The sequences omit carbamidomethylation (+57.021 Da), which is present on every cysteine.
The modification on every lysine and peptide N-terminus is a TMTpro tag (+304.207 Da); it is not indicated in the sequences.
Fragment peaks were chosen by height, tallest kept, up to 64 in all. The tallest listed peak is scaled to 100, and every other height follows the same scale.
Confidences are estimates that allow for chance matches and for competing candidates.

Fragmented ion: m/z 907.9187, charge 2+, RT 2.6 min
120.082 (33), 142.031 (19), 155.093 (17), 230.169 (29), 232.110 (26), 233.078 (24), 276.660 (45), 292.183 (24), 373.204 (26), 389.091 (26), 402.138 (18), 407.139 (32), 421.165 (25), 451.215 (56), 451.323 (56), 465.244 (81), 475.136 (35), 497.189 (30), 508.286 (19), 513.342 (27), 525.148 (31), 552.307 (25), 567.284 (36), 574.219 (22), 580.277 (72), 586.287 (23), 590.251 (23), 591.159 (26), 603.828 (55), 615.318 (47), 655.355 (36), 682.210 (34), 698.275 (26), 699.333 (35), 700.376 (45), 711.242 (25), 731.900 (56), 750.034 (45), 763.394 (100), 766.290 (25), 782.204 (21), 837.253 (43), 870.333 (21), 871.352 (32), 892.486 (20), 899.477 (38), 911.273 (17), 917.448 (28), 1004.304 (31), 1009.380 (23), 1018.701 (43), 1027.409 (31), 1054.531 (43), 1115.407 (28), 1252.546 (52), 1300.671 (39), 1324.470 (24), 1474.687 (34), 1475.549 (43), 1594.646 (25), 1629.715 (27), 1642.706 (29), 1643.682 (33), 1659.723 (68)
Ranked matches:
  CDMCSNYEK, probability 0.90
Elemental formula: C62[13C]14H121N15[15N]4O25S3
Theoretical neutral mass: 1813.8294 Da
Error: -3.6 ppm
Explained intensity: 11%
Protein match: Rab GTPase-binding effector protein 1 (RABEP1, Q15276)
Residues: 533-541
Observed mass: 1813.823 Da
Order taken from the database: M3-C4, S5-E8
Fragment matches:
  451.323 y1
  465.244 b1
  580.277 b2
  871.352 b4

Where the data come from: The sample was taken from Homo sapiens. Proteolytic enzyme: trypsin. The instrument was Orbitrap Astral, and the fragmentation method was HCD.